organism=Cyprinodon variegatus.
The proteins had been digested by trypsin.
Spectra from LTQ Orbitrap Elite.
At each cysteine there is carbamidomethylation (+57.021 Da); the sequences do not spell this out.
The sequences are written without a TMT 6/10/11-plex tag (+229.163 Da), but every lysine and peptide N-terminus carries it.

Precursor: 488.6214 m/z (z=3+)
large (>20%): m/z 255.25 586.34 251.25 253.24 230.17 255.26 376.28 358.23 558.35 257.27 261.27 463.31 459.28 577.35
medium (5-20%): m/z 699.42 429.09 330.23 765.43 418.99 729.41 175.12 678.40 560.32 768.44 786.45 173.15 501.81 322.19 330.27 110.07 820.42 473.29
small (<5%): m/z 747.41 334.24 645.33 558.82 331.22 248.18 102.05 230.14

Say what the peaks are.
| m/z | ion |
|---|---|
| 376.28 | y1 |
| 463.31 | y2 |
| 577.35 | y3 |
| 678.40 | y4 |
| 765.43 | y5 |
| 358.23 | b1 |
| 586.34 | b3 |
| 699.42 | b4 |
| 786.45 | b5 |
| 560.32 | y3-NH3 |
| 747.41 | y5-H2O |
| 768.44 | b5-H2O |
| 330.23 | a1 |
| 459.28 | a2 |
| 558.35 | a3 |
| 102.05 | E immonium |
| 230.17 | whole tag |

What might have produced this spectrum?
QEVISTNSK
Estimated confidence: firm

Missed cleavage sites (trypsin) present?
None present.

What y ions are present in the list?
y1, y2, y3, y4 and y5.